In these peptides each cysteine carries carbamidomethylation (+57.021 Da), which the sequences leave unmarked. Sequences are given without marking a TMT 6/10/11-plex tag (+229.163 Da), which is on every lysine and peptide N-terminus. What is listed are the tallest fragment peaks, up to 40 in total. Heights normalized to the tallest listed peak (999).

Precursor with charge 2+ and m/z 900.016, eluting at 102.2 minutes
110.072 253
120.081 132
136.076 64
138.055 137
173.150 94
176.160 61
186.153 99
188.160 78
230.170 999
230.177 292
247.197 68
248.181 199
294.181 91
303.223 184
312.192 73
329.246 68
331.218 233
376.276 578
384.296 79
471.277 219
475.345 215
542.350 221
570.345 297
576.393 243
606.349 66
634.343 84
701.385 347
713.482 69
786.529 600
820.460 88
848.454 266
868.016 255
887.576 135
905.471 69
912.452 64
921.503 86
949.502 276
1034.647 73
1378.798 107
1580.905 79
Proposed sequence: TM(ox)GVMFTPLTVK
Match confidence: probable
Lower-ranked matches: -
Explained intensity: 71%
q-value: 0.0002
Peak labels: F immonium at 120.081, intact tag at 230.170, internal TPL-H2O at 294.181, a1 at 303.223, internal TPL at 312.192, b1 at 331.218, y1 at 376.276, b3-CH4SO at 471.277, y2 at 475.345, b4-CH4SO at 570.345, y3 at 576.393, a4 at 606.349, b4 at 634.343, b5-CH4SO at 701.385, y5 at 786.529, b6-CH4SO at 848.454, parent-CH4SO++ at 868.016, y6 at 887.576, b6 at 912.452, b7-CH4SO at 949.502, y7 at 1034.647

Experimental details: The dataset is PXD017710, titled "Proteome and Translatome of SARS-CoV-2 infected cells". Species: Homo sapiens. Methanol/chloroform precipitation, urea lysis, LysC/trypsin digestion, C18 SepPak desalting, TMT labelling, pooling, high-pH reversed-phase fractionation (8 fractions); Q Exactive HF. Conditions of this sample: run type: fraction series; material: cells; fraction: 8. Proteins were digested with trypsin. MS2 spectra: HCD, acquired on Q Exactive HF.